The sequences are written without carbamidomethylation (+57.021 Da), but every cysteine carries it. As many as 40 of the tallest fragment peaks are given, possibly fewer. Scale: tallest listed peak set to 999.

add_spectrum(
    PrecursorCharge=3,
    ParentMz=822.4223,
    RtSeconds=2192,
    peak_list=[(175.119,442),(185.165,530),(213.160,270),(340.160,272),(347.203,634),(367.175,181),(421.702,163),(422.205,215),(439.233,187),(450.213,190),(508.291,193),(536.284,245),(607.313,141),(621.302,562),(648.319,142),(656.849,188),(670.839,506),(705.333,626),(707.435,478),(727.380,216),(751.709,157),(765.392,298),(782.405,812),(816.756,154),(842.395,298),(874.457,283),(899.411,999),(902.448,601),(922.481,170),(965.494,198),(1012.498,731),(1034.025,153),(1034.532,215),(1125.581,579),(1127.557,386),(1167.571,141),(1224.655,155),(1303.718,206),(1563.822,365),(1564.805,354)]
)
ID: LVGEHSAAHPGGQVLLGHGWDATR, probability 99%
Modified residues: none; Mass error: +3.7 ppm; Share of listed intensity explained: 83%; Bond coverage: 14 of 23
Explained peaks: 175.119: y1; 185.165: a2; 213.160: b2; 340.160: int. PGGQ; 347.203: y3; 367.175: int. HSAA; 421.702: y7^2; 439.233: int. PGGQV; 450.213: y8^2; 508.291: a5; 536.284: b5; 621.302: b13^2; 648.319: y5; 670.839: b14^2; 705.333: y6; 727.380: b15^2; 765.392: b8; 782.405: y15^2; 816.756: parent-NH3^3; 842.395: y7; 874.457: a9; 899.411: y8; 902.448: b9; 965.494: y19^2; 1012.498: y9; 1034.025: y20^2; 1034.532: y20^2 isotope; 1125.581: y10; 1167.571: y23-H2O^2; 1224.655: y11; 1563.822: y15

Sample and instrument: The biological material was derived from Streptomyces peucetius subsp. caesius. enzyme=trypsin. Instrument: Q Exactive HF (fragmentation by HCD).